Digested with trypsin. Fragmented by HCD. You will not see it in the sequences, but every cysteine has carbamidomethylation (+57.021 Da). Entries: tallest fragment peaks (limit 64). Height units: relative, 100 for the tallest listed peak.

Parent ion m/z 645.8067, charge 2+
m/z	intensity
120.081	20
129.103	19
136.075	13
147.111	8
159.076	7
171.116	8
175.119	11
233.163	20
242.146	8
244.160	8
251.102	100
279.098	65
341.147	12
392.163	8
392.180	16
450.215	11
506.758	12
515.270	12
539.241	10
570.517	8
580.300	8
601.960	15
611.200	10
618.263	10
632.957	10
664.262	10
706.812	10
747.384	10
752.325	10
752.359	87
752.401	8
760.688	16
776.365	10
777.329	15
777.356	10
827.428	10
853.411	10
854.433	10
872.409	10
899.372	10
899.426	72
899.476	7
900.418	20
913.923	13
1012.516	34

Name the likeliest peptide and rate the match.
{"DYIFGDYIER": "near certain"}

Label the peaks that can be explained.
120.081 [F immonium], 136.075 [Y immonium], 175.119 [y1], 251.102 [a2], 279.098 [b2], 392.180 [b3], 450.215 [y7^2+], 506.758 [y8^2+], 539.241 [b4], 580.300 [y4], 752.359 [y6], 899.426 [y7], 1012.516 [y8]

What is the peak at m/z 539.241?
The peak at m/z 539.241 is b4: the first 4 residues (DYIF), charge 1+.

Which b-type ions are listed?
b2, b3 and b4.

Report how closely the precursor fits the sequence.
Referenced to the computed m/z of 645.8037, the error is +4.7 ppm.